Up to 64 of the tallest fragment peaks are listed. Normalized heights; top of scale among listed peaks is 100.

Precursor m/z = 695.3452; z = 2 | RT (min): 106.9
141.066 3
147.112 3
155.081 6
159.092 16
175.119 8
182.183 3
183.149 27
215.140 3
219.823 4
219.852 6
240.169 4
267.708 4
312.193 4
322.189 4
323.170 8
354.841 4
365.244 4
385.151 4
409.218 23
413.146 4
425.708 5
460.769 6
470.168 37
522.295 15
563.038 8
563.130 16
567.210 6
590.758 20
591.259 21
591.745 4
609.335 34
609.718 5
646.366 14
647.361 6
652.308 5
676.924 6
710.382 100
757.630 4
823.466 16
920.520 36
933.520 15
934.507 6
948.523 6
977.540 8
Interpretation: (-17.03)-QDWGPITSISFR
Est. probability: 99%
Mass error: +2.4 ppm; Share of listed intensity explained: 57%; Bonds covered: 8 of 11; Species: Homo sapiens
Interpreted peaks:
- y6, 710.382
- b4, 470.168
- y8, 920.520
- y5, 609.335
- y3, 409.218
- imm(W), 159.092
- y7, 823.466
- y1, 175.119
- y9, 977.540
- internal GP, 155.081
- y8^2, 460.769
- internal PIT, 312.193
- y2, 322.189
- a3, 385.151
- b3, 413.146
- internal IT, 215.140

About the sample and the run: Origin (species): Homo sapiens. Enzyme: trypsin. Fragmentation by HCD.